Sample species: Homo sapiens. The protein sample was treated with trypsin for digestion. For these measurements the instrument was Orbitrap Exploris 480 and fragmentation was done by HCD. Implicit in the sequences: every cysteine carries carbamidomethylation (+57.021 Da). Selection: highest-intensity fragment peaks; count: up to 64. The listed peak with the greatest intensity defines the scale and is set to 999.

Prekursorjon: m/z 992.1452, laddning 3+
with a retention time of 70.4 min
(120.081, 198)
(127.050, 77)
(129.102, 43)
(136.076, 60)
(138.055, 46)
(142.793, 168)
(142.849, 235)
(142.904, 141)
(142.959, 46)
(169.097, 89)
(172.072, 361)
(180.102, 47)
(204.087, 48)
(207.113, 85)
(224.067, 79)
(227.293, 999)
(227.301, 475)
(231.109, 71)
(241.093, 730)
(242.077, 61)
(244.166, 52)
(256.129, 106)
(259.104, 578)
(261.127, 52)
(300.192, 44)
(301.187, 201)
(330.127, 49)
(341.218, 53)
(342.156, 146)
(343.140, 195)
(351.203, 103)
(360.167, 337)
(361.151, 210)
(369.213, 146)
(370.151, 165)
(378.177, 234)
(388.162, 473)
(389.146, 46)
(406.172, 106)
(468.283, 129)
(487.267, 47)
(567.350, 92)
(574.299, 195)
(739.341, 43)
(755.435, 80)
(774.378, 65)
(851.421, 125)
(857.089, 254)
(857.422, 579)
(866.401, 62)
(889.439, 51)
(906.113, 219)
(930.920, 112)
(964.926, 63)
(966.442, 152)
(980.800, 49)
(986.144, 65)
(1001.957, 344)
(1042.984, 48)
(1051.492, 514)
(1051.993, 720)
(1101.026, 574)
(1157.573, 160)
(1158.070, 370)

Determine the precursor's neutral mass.
2973.414 Da; that is (m/z − 1.00728) times 3.

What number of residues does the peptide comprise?
The peptide has 28 residues.

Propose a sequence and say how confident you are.
1. GNSFPASLVVAAEEGEREQNSLDSWGPK (0.99)

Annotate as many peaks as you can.
- imm(F), 120.081
- y1-H2O, 129.102
- internal-PA, 169.097
- b2, 172.072
- a3, 231.109
- b3-H2O, 241.093
- b3-NH3, 242.077
- y2, 244.166
- internal-PAS, 256.129
- b3, 259.104
- internal-SLV, 300.192
- y3, 301.187
- internal-AEE, 330.127
- internal-VVAA, 341.218
- internal-PASL, 369.213
- a4, 378.177
- b4-H2O, 388.162
- b4-NH3, 389.146
- b4, 406.172
- internal-PASLV, 468.283
- y4, 487.267
- internal-PASLVV, 567.350
- y5, 574.299
- b8, 774.378
- y15^2+, 866.401
- y8, 889.439
- y25^3+, 906.113
- y16^2+, 930.920
- y17^2+, 966.442
- p-H2O^3+, 986.144
- y18^2+, 1001.957
- y19-NH3^2+, 1042.984
- y19^2+, 1051.492
- y19^2+ isotope, 1051.993
- y20^2+, 1101.026
- y21^2+, 1157.573
- y21^2+ isotope, 1158.070